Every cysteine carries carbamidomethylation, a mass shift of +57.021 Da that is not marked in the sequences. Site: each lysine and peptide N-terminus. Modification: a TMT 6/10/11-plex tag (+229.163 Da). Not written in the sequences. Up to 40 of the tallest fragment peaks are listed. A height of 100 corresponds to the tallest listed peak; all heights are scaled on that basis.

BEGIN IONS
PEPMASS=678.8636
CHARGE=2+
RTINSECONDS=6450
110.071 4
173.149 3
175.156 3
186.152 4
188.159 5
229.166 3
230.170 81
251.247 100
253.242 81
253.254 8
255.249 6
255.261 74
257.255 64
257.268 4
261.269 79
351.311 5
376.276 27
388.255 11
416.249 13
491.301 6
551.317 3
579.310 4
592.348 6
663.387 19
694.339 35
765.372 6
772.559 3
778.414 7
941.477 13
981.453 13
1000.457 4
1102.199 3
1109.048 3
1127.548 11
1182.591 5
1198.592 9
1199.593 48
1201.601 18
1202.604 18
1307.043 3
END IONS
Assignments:
376.276,y1 +K
491.301,y2 +D
592.348,y3 +T
663.387,y4 +A
778.414,y5 +D
941.477,y6 +Y
416.249,b1 +W
579.310,b2 +Y
694.339,b3 +D
765.372,b4 +A
981.453,b6 +TD
388.255,a1
551.317,a2
230.170,tag ion
Best hit: WYDATDK [almost certain]
PTMs: only the fixed ones; Formula: C57[13C]8H95N11[15N]2O18; Calculated mass: 1355.7127 Da; Bond coverage: 6 of 6; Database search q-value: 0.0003; Protein: Uncharacterized protein (MGAL_10B001404, A0A8B6CWY0); Location: 191-197; Neutral mass: 1355.713 Da; Stretches of unproven order: none

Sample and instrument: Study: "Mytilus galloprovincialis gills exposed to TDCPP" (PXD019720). Organism(s): Mytilus galloprovincialis. Mediterranean mussels were exposed for 7 and 28 days to seawater (control), an acetone solvent control, or 10 µg/L of the flame retardant TDCPP, and their gill proteomes were compared. Gill protein pools from the six treatments were labelled with TMT 6-plex, with one pool per treatment in each of three multiplexed experiments. Each experiment was split into eight high-pH reversed-phase fractions. The sample: run type: fraction series; material: gills; mixed conditions: control, solvent control (acetone) and TDCPP 10 µg/L at 7 and 28 days; extract: high pH reversed-phase peptide fraction; fraction: fraction 4. The digestion used trypsin. Mass spectrometer used: LTQ Orbitrap Elite.